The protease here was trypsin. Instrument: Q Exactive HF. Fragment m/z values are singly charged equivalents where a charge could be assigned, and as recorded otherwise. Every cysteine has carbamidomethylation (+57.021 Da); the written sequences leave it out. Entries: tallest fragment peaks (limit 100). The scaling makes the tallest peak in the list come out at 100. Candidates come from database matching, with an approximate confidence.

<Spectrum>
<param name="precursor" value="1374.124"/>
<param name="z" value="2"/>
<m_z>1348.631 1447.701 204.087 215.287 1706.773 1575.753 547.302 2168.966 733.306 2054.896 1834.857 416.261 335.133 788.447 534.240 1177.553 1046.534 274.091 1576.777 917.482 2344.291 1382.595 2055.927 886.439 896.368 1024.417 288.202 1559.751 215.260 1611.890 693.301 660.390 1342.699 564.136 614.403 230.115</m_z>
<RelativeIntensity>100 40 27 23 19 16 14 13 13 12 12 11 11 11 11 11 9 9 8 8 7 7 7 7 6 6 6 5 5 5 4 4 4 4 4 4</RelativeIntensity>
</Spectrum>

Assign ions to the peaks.
288.20 y2
335.13 b3
416.26 y3
547.30 y4
660.39 y5
693.30 b6
733.31 b7-NH3
788.45 y6
896.37 b8-NH3
917.48 y7
1024.42 b9-NH3
1046.53 y8
1177.55 y9
1348.63 y11
1382.60 b12-NH3
1447.70 y12
1575.75 y13
1706.77 y14
1834.86 y15
2168.97 y18

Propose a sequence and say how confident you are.
YGNMLNGYQMQVGNMEEQLMQLR
ID confidence: 99%

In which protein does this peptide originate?
Keratin 91 (krt91, Q6DHB6), residues 354 to 376.

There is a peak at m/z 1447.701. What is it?
For m/z 1447.701, the assignment is y12: the last 12 residues (VGNMEEQLMQLR), charge 1+.

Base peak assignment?
The ion y11 accounts for m/z 1348.631: the last 11 residues (GNMEEQLMQLR), charge 1+.

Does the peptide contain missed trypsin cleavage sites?
No, none.